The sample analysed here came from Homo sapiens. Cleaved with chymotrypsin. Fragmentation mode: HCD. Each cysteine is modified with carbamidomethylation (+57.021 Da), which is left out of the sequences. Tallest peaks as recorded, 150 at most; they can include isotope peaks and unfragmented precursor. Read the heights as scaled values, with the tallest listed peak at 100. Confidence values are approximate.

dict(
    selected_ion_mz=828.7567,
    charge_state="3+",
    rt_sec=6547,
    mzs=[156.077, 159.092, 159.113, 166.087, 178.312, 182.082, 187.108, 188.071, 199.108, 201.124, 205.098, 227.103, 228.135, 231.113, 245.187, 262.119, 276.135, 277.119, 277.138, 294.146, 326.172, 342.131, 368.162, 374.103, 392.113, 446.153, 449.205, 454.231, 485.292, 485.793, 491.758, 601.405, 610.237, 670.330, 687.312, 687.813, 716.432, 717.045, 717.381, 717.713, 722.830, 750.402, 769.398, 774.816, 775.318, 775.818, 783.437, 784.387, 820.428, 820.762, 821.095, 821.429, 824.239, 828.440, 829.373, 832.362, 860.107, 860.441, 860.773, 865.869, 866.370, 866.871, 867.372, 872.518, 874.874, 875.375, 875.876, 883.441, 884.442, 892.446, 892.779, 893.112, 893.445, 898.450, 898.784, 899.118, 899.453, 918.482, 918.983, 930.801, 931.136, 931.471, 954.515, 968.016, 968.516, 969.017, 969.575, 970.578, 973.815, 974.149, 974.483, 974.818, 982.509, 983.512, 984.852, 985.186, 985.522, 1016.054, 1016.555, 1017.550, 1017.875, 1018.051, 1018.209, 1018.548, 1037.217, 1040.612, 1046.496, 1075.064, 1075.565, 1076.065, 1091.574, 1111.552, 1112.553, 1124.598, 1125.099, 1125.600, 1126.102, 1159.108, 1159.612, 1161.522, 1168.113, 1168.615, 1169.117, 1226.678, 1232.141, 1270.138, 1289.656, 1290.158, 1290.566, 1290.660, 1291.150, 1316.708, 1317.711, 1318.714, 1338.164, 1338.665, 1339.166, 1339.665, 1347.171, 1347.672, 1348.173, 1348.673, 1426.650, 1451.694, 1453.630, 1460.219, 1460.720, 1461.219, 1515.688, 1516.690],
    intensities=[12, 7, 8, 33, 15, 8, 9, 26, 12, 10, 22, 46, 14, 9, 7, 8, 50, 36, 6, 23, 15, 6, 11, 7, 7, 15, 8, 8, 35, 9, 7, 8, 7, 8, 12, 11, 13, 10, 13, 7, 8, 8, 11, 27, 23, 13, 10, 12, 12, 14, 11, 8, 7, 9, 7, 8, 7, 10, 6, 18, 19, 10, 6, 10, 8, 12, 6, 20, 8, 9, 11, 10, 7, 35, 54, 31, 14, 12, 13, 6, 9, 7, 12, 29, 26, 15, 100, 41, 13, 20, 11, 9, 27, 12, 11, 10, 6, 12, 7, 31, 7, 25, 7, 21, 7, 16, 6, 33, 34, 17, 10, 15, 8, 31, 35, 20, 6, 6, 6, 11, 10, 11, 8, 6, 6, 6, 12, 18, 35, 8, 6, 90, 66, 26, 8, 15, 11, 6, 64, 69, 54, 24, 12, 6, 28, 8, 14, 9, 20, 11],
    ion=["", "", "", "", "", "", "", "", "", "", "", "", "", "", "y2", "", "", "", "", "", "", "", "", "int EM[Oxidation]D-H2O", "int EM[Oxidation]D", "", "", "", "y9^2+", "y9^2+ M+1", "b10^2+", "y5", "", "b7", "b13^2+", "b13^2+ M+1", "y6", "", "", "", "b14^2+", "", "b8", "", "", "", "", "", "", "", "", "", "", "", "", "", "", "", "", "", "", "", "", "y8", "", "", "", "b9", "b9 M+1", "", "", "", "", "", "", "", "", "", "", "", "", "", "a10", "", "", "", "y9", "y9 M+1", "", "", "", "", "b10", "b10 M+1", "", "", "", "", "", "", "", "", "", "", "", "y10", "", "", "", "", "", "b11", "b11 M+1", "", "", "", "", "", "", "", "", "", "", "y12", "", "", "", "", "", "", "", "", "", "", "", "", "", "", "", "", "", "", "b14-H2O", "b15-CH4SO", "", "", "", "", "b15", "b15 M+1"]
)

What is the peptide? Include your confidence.
RGQVGGDVNVEM[Oxidation]DAAPGVDLSRIL
Estimated confidence: 99%

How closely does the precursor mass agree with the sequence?
The m/z calculates to 828.7552, so the error is +1.8 ppm.

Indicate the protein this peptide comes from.
Keratin, type I cytoskeletal 14 (KRT14, P02533), residues 261 to 284.

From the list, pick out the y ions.
y2, y5, y6, y8, y9, y10 and y12.

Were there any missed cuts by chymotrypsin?
The missed-cleavage count is 1, with no cut after L20.